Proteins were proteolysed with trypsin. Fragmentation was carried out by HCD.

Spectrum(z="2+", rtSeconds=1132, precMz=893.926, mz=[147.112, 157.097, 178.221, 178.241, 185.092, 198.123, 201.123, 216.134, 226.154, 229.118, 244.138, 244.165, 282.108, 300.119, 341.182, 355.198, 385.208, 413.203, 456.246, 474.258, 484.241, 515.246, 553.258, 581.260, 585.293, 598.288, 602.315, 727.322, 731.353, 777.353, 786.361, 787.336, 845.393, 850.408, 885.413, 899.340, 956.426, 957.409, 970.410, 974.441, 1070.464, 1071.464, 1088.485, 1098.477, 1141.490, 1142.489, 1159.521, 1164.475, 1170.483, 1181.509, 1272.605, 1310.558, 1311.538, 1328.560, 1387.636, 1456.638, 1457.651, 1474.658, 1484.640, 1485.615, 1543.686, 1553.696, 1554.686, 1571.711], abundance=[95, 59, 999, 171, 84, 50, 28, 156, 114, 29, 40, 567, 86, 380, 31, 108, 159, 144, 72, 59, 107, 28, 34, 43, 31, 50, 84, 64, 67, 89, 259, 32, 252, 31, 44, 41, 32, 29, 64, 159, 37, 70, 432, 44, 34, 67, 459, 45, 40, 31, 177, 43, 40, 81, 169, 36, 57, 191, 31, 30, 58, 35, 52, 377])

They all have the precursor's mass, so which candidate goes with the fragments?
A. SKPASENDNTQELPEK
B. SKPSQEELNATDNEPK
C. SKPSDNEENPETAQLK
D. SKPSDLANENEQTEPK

Choice D (SKPSDLANENEQTEPK). Totals of matched b and y ions: 6 for A, 9 for B, 11 for C and 18 for D.

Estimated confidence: 99%
Explained peaks: y1 at 147.112, int(PS-CO) at 157.097, int(PS) at 185.092, b2-H2O at 198.123, int(DL-CO) at 201.123, b2 at 216.134, y2-H2O at 226.154, int(DL) at 229.118, y2 at 244.165, int(PSD-H2O) at 282.108, int(PSD) at 300.119, y3-H2O at 355.198, int(PSDL) at 413.203, y4-H2O at 456.246, y4 at 474.258, int(PSDLA) at 484.241, b5 at 515.246, y5-NH3 at 585.293, y5 at 602.315, y6 at 731.353, y14-H2O++ at 777.353, y14++ at 786.361, y7 at 845.393, y15++ at 850.408, prec-NH3++ at 885.413, y8-H2O at 956.426, y8-NH3 at 957.409, y8 at 974.441, y9-H2O at 1070.464, y9-NH3 at 1071.464, y9 at 1088.485, y10-NH3 at 1142.489, y10 at 1159.521, y11 at 1272.605, y12 at 1387.636, y13 at 1474.658, b14 at 1543.686, y14-H2O at 1553.696, y14-NH3 at 1554.686, y14 at 1571.711